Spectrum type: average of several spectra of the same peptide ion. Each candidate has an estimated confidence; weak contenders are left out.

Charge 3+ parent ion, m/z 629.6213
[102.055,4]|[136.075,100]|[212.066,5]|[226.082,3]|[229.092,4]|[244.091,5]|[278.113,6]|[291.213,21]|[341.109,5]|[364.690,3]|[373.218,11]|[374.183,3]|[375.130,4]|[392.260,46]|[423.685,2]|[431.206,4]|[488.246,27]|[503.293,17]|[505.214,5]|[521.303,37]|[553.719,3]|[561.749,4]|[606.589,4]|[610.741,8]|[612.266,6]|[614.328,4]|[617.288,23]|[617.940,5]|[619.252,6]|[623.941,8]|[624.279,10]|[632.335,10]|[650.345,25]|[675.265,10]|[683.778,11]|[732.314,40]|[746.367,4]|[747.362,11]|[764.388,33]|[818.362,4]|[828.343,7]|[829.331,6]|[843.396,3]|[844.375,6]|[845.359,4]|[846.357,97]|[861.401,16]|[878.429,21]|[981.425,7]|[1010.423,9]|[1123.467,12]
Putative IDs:
1. (itraq4)-DIDEDNYNNEETK(itraq4) [99%]
PTMs: an iTRAQ 4-plex tag on the N-terminus and an iTRAQ 4-plex tag on K13; Elemental formula: C72[13C]6H119N19[15N]2O33; Backbone bonds with an ion: 11 of 12
Identified fragments: [(102.055, "immonium E"), (136.075, "immonium Y"), (226.082, "internal NE-H2O"), (229.092, "internal NN"), (244.091, "internal NE"), (278.113, "internal NY"), (291.213, "y1"), (373.218, "b2"), (374.183, "y5-NH3++"), (392.260, "y2"), (431.206, "y6-NH3++"), (488.246, "b3"), (503.293, "y3-H2O"), (521.303, "y3"), (617.288, "b4"), (623.941, "precursor-NH3+++"), (624.279, "precursor-NH3+++ isotope"), (632.335, "y4-H2O"), (650.345, "y4"), (732.314, "b5"), (747.362, "y5-NH3"), (764.388, "y5"), (818.362, "a6"), (828.343, "b6-H2O"), (829.331, "b6-NH3"), (846.357, "b6"), (861.401, "y6-NH3"), (878.429, "y6"), (1123.467, "b8")]

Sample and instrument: The material is from Plasmodium falciparum. Precursors were fragmented using HCD.